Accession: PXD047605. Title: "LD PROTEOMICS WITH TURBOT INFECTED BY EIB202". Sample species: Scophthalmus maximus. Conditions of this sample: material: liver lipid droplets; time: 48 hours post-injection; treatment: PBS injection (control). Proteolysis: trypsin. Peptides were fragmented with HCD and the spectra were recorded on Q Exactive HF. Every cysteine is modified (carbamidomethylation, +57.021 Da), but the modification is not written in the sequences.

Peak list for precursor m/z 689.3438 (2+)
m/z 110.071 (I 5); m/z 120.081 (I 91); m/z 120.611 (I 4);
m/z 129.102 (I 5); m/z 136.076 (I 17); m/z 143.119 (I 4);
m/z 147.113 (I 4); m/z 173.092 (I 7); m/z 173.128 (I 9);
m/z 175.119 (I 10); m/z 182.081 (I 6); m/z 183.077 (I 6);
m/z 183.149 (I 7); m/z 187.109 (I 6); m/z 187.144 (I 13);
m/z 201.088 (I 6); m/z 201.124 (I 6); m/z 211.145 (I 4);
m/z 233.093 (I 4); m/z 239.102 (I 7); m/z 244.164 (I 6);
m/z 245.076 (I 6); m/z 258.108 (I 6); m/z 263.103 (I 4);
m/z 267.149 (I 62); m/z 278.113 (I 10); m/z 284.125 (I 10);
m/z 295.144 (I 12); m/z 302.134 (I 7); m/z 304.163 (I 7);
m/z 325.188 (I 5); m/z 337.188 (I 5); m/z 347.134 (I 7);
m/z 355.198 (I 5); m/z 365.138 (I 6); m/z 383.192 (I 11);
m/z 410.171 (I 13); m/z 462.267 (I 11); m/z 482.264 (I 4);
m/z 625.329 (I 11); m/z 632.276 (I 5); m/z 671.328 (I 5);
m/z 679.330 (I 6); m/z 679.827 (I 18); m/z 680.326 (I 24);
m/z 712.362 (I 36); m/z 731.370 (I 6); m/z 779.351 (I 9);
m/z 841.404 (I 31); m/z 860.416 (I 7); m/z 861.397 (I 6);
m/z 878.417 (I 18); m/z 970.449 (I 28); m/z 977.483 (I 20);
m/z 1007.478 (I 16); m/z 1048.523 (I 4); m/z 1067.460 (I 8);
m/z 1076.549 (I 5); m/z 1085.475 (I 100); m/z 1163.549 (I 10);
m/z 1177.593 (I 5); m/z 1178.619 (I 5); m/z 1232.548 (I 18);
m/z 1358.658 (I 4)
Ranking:
  EATVVVFHGAQGY, very strong
Elemental formula: C63H92N16O19
Precursor neutral mass: 1376.673 Da
Peptide ends: one end was not made by the enzyme
Residues whose order the peaks leave open: E1-A2, H8-Q11
Peak assignments: [(110.071, "H immonium"), (120.081, "F immonium"), (136.076, "Y immonium"), (173.092, "a2"), (182.081, "y1"), (183.077, "b2-H2O"), (201.088, "b2"), (239.102, "y2"), (284.125, "b3-H2O"), (302.134, "b3"), (383.192, "b4-H2O"), (482.264, "b5-H2O"), (632.276, "y6"), (680.326, "p-H2O++"), (779.351, "y7"), (861.397, "y8-NH3"), (878.417, "y8"), (977.483, "y9"), (1076.549, "y10"), (1177.593, "y11")]